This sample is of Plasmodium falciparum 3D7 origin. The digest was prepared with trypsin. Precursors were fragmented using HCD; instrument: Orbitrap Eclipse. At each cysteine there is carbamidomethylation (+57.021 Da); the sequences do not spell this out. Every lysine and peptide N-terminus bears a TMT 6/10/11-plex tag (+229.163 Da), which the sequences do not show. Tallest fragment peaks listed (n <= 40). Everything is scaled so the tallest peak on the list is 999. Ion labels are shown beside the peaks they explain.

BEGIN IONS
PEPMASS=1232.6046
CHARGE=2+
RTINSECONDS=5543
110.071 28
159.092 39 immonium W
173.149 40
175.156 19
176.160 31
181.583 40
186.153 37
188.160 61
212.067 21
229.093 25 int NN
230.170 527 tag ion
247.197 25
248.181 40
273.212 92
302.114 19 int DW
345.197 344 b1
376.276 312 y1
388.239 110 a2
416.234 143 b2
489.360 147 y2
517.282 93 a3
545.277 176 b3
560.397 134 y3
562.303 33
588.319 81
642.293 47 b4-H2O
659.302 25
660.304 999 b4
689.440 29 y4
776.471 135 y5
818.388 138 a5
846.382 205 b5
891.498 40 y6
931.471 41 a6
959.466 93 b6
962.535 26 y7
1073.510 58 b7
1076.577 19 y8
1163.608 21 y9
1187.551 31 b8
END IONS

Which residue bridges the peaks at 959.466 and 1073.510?
Observed difference: 114.044. Matching residue: asparagine (N). Residue mass: 114.043.

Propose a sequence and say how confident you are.
DAEDWLNNNSNADSEALK (0.99)

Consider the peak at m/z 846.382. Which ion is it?
m/z 846.382 represents b5, namely the first 5 residues (DAEDW), charge 1+.

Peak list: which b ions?
b1, b2, b3, b4, b5, b6, b7 and b8.